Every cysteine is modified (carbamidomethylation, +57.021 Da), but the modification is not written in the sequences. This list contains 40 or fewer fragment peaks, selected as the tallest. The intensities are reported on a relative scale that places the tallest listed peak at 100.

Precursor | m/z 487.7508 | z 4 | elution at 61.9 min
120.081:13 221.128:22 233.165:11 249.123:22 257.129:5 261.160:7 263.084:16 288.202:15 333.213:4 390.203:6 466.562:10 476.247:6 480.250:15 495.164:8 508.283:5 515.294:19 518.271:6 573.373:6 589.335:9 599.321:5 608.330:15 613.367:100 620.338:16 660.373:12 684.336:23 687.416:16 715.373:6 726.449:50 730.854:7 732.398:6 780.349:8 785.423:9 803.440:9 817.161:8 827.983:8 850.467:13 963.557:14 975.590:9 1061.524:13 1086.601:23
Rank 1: FLEVDEEAERLVFSHK
Posterior probability: 90%
Alternative assignments: none found
Mods: none
Elemental formula: C88H134N22O28
Matched intensity: 16%
Cleavages seen: 6 of 15
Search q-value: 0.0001
Protein match: Ribosomal protein S1 homologue (S1, Q70DX8)
Residues: 280-295
Organism: Chlamydomonas reinhardtii
Precursor neutral mass: 1946.974 Da
Stretches of unproven order: F1-L2, V4-E6, E9-V12, F13-K16
What each peak is:
| m/z | ion |
|---|---|
| 120.081 | imm F |
| 233.165 | a2 |
| 261.160 | b2 |
| 390.203 | b3 |
| 508.283 | y8++ |
| 518.271 | y4 |
| 599.321 | y5-H2O |
| 608.330 | y10++ |
| 1086.601 | y9 |

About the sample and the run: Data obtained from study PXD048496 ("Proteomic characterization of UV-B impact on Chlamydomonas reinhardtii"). This one is from Chlamydomonas reinhardtii. Cells disrupted with glass beads; membrane-enriched pellet solubilized in SDS/Laemmli, stacked in NuPAGE gel, in-gel trypsin digestion; nanoLC-MS/MS on a C18 column with 120-min gradient, Q Exactive HF, label-free. Recorded for this sample: material: cells, membrane-enriched pellet; treatment: control (UV-B blocked); time: 16 h; medium: High Salt Medium. Protease for the digest: trypsin. The instrument in this experiment was Q Exactive HF.